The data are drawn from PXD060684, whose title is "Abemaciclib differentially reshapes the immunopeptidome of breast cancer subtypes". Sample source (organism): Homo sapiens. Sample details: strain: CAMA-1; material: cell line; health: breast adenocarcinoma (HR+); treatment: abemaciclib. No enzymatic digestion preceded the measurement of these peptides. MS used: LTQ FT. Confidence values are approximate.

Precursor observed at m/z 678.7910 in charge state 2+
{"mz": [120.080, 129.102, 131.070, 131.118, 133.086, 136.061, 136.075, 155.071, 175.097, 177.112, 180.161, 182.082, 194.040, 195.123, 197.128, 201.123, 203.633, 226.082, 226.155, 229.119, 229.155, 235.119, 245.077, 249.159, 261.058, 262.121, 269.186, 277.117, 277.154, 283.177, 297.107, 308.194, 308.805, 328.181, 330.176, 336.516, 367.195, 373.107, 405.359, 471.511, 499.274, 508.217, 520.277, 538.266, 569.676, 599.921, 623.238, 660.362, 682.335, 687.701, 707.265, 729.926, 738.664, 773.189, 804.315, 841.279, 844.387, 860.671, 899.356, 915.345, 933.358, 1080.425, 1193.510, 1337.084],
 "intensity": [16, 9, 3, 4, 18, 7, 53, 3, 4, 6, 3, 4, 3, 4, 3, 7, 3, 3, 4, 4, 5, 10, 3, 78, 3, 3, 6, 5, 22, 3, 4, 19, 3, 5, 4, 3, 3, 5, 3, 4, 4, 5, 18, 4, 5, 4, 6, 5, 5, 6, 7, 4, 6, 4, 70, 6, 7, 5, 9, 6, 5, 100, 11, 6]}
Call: YLFEPHSGEDY 0.99
Chemical formula: C63H81N13O21; Theoretical neutral mass: 1355.5670 Da; Explained intensity: 61%; Bond coverage: 7 of 10; Precursor neutral mass: 1355.567 Da; Order not fixed by the main ion series: H6-E9
Ions assigned:
ion	m/z
imm F	120.08
imm Y	136.08
y1	182.08
internal PH	235.12
internal ED	245.08
a2	249.16
internal FE	277.12
b2	277.15
y2	297.11
internal PHSGE	508.22
internal PHSGED	623.24
y6	707.27
y7	804.32
y8-H2O	915.35
y8	933.36
y9	1080.43
y10	1193.51